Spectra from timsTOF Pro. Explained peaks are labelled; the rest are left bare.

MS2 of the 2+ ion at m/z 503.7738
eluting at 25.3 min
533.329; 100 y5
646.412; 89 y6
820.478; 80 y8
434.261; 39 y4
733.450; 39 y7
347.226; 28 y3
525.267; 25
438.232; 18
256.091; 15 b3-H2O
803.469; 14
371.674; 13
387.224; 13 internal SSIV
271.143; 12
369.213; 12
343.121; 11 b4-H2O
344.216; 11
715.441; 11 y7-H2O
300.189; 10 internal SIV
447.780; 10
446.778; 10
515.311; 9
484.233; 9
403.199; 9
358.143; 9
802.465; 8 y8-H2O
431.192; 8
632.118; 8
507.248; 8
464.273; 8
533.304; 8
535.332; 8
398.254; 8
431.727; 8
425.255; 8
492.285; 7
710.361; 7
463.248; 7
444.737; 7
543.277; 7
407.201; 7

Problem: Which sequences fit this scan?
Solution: DASSIVSSIK 99%